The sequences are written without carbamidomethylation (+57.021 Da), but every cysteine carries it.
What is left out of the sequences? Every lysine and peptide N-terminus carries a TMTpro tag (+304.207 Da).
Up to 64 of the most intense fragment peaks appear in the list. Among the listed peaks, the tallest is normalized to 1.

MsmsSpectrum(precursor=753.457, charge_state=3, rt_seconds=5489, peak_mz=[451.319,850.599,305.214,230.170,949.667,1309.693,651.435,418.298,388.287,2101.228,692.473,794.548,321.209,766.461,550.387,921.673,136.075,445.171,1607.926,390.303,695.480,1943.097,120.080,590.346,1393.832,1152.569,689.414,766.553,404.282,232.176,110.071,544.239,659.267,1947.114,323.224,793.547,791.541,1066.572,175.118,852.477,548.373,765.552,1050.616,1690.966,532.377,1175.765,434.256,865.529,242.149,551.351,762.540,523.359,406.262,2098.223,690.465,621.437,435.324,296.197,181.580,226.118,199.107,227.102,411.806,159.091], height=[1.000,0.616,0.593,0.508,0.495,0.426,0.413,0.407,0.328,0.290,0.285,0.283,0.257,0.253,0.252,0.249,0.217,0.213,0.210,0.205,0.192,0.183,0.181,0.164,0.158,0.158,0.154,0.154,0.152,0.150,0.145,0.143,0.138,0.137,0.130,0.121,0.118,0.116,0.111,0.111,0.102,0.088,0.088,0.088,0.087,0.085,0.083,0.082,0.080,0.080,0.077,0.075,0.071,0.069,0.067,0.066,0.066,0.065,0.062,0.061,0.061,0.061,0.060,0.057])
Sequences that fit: {"LKVPEW(diox)VDTVK": 0.90}
PTMs: dioxidation on W6
Elemental formula: C86[13C]21H175N17[15N]6O28
Calculated monoisotopic mass: 2257.3504 Da
Intensity explained: 53%
Bond coverage: 9 of 10
Observed mass: 2257.349 Da
Marked peaks:
y1 451.32
y2 550.39
y3 651.44
y4 766.46
y5 865.53
y8 1309.69
b1 418.30
b2 850.60
b3 949.67
b5 1175.77
b6 1393.83
b8 1607.93
y2-H2O 532.38
y6-NH3 1066.57
b9-H2O 1690.97
a1 390.30
a3 921.67
internal-PE-CO 199.11
internal-PE 227.10
internal-PEW(diox) 445.17
internal-VPEW(diox) 544.24
internal-PEW(diox)VD 659.27
immonium W 159.09
tag ion 305.21

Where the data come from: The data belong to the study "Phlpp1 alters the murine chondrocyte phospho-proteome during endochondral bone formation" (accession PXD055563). The material is from Mus musculus. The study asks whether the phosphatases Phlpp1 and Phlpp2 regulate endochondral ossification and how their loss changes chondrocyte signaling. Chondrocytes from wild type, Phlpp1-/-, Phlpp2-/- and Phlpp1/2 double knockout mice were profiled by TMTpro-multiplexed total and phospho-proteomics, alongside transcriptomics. Recorded for this sample: material: chondrocytes; extract: total protein (unenriched); fraction: 04. Protein cleavage by trypsin. The instrument in this experiment was Orbitrap Fusion Lumos.